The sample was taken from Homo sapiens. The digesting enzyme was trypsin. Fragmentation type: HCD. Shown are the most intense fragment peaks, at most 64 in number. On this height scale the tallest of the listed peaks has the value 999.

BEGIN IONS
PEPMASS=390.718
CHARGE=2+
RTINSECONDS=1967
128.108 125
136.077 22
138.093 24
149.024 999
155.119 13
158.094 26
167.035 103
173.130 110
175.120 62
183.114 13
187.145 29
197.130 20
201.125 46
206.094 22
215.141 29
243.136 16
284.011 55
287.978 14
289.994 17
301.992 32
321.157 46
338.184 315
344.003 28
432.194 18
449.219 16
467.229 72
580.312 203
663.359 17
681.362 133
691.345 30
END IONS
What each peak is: 175.120 is y1 +R | 338.184 is y2 +Y | 467.229 is y3 +E | 580.312 is y4 +L | 681.362 is y5 +T | 201.125 is b2 +VT | 158.094 is y1-NH3 | 321.157 is y2-NH3 | 449.219 is y3-H2O | 183.114 is b2-H2O | 173.130 is a2 | 187.145 is internal TL-CO | 197.130 is internal TL-H2O | 215.141 is internal TL | 243.136 is internal LE | 136.077 is imm(Y)
Candidate: VTLEYR
Confidence: 99%
Theoretical neutral mass: 779.4178 Da; Bond coverage: 5 of 5; Residues the ladder does not order: none